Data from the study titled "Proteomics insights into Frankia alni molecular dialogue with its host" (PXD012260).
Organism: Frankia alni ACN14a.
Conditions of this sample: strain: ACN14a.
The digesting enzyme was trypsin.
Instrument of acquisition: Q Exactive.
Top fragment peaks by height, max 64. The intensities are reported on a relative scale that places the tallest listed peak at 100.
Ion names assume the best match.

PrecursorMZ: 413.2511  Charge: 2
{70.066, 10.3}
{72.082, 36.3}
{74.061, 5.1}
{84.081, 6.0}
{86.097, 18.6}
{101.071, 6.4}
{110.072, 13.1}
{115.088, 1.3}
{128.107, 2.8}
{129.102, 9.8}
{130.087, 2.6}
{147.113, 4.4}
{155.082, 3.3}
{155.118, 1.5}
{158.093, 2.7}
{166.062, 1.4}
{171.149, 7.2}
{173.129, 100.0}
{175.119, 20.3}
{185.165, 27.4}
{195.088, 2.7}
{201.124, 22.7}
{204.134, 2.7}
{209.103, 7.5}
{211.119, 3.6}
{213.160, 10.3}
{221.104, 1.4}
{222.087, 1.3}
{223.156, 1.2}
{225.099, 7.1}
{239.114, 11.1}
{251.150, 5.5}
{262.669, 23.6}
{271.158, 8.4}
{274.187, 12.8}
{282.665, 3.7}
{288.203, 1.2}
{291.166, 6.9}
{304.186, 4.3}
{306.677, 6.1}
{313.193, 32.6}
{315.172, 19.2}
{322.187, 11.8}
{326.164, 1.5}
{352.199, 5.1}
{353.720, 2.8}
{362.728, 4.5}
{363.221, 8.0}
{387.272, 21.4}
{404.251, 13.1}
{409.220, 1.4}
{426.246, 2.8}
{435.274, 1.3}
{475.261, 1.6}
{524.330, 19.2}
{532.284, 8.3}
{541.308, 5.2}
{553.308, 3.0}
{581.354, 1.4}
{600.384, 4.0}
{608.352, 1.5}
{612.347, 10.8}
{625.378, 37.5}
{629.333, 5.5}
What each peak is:
* 72.082 = imm(V)
* 74.061 = a1+
* 86.097 = imm(L/I)
* 110.072 = imm(H)
* 158.093 = y1-NH3+
* 173.129 = a2+
* 175.119 = y1+
* 185.165 = int(LV-CO)
* 201.124 = b2+
* 211.119 = int(TH-CO)
* 213.160 = int(LV)
* 221.104 = int(TH-H2O)
* 223.156 = int(HL-CO)
* 239.114 = int(TH)
* 251.150 = int(HL)
* 262.669 = y4++
* 274.187 = y2+
* 304.186 = y5-H2O++
* 313.193 = y5++
* 352.199 = int(THL)
* 353.720 = y6-H2O++
* 362.728 = y6++
* 387.272 = y3+
* 404.251 = parent-H2O++
* 524.330 = y4+
* 608.352 = y5-NH3+
* 625.378 = y5+
Candidate: TVTHLVR
Est. probability: 99%
Modifications: none
Molecular formula: C36H64N12O10
Bonds covered: 6 of 6
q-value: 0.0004
From protein: Large ribosomal subunit protein uL30 (rpmD, Q0RRQ3)
Residues: 49-55